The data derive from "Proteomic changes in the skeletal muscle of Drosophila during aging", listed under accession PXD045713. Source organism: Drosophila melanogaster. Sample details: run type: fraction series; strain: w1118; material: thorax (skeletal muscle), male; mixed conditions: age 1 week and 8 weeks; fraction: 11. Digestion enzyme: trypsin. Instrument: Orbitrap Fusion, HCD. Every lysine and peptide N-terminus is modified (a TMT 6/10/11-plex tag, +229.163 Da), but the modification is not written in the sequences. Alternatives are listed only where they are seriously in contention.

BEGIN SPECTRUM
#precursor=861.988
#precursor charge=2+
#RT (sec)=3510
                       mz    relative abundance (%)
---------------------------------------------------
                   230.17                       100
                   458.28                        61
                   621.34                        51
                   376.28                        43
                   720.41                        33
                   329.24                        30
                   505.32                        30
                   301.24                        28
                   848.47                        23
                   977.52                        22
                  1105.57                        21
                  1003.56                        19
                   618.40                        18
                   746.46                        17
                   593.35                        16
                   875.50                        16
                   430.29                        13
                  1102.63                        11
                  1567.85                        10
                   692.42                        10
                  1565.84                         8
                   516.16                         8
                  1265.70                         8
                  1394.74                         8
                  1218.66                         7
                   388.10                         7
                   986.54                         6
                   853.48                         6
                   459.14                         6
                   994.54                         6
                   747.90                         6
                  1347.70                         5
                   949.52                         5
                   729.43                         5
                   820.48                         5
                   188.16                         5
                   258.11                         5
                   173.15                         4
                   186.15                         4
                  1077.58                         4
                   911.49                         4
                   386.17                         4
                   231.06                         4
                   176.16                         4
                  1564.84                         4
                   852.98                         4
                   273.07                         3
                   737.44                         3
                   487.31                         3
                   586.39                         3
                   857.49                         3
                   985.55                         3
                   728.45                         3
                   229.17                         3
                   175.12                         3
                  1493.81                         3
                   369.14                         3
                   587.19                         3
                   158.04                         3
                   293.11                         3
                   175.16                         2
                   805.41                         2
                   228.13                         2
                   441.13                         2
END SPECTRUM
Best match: VEYVQEQIEK
Probability: 0.99
Modified residues: only the fixed ones
Formula: C72[13C]8H129N15[15N]2O24
Calculated mass: 1721.9605 Da
Intensity explained: 85%
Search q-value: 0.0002
Protein match: Probable prefoldin subunit 5 (Pfdn5, Q9VCZ8)
Protein's organism: Drosophila melanogaster
Residues whose order the peaks leave open: none
Fragment matches: 228.13 VQ internal; 230.17 whole tag; 258.11 QE internal; 293.11 EY internal; 301.24 a1; 329.24 b1; 376.28 y1; 386.17 QEQ internal; 430.29 a2; 458.28 b2; 487.31 y2-H2O; 505.32 y2; 593.35 a3; 618.40 y3; 621.34 b3; 692.42 a4; 720.41 b4; 728.45 y4-H2O; 729.43 y4-NH3; 746.46 y4; 820.48 a5; 848.47 b5; 852.98 prec-H2O^2; 853.48 prec-NH3^2; 857.49 y5-H2O; 875.50 y5; 949.52 a6; 977.52 b6; 985.55 y6-H2O; 986.54 y6-NH3; 1003.56 y6; 1077.58 a7; 1102.63 y7; 1105.57 b7; 1218.66 b8; 1265.70 y8; 1347.70 b9; 1394.74 y9